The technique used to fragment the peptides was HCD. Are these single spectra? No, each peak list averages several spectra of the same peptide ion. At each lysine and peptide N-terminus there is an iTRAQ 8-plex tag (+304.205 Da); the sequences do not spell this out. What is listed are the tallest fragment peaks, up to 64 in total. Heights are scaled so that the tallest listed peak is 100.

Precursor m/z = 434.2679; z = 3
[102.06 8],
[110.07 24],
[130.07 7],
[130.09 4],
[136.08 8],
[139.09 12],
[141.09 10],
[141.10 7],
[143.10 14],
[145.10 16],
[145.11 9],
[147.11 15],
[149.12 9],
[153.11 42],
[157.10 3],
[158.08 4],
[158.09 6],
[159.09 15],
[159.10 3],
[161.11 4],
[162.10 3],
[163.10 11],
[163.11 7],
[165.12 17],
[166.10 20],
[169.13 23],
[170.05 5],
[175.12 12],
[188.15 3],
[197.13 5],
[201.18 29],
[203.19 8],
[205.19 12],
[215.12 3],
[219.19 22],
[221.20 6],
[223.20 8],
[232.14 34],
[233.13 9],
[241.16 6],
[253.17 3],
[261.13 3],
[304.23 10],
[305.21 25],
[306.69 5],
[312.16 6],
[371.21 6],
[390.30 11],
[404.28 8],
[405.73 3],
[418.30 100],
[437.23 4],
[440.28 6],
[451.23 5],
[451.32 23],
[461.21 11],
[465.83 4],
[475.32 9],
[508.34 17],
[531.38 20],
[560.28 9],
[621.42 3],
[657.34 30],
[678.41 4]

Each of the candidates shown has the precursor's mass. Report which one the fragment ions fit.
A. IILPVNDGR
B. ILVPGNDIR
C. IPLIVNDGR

Candidate A, IILPVNDGR. The b and y ion matches total 7 for A, 3 for B and 5 for C.

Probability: 99%
Peak assignments: {"y1-17": 158.09, "y1": 175.12, "y2-17": 215.12, "y2": 232.14, "intact tag": 305.21, "a1": 390.30, "b1": 418.30, "y4": 461.21, "b2": 531.38, "y5": 560.28, "y6": 657.34}